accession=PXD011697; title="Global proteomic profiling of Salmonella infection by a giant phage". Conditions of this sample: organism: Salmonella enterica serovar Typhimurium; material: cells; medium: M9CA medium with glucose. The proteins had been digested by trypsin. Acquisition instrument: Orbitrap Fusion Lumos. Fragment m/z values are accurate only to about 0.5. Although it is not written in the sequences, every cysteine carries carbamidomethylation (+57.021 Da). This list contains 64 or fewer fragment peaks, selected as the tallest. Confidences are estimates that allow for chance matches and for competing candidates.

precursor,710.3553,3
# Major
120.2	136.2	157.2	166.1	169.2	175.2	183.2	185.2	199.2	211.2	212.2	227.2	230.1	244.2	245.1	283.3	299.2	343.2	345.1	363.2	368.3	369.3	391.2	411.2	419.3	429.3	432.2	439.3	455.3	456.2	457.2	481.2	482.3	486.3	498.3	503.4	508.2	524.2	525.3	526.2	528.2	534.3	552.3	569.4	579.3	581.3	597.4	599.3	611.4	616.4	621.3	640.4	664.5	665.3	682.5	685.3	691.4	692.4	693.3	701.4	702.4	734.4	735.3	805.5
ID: DNLLLAAPNASDEALSDMLR, probability 0.99
Mods: none
Calculated monoisotopic mass: 2128.0470 Da
Error: -1.4 ppm
Explained intensity: 26%
Peak labels:
157.2 → y1-H2O
175.2 → y1
230.1 → b2
343.2 → b3
419.3 → y3
456.2 → b4
534.3 → y4
552.3 → b5-NH3
569.4 → b5
621.3 → y5
640.4 → b6
734.4 → y6
735.3 → y6 isotope
805.5 → y7